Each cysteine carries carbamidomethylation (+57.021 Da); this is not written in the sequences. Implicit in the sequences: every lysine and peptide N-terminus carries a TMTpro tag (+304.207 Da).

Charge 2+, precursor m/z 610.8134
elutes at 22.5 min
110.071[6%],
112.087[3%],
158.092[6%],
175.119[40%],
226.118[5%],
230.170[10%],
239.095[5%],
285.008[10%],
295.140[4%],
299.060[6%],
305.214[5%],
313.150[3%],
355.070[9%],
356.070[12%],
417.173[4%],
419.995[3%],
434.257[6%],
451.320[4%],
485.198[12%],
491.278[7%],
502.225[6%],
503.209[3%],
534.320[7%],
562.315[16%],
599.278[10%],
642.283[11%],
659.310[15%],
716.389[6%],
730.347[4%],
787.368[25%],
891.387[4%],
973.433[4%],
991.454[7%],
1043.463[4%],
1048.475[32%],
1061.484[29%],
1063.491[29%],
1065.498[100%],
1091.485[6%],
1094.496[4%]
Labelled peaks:
y(1) +R 175.119
y(7) 659.310
y(8) +A 730.347
y(9) +G 787.368
b(1) +Q(+0.98) 434.257
b(2) +G 491.278
b(3) +A 562.315
b(5) +PG 716.389
y(1)-NH3 158.092
y(4)-NH3 417.173
y(7)-NH3 642.283
a(3) 534.320
int GAP 226.118
int PGAS 313.150
int PGASGD 485.198
imm R-NH3 112.087
intact tag 305.214
Candidates:
  Q(+0.98)GAPGASGDR (prob. 0.99)
Chemical formula: C43[13C]7H82N14[15N]2O19
Calculated mass: 1219.6118 Da
Matched intensity: 36%
Cleavages seen: 5 of 9
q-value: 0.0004
Residues the ladder does not order: P4-G5, A6-D9

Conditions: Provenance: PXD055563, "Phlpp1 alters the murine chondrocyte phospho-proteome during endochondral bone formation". The sample derives from Mus musculus. The sample: material: chondrocytes; extract: total protein (unenriched); fraction: 09. Proteolysis: trypsin. Data acquired on Orbitrap Fusion Lumos.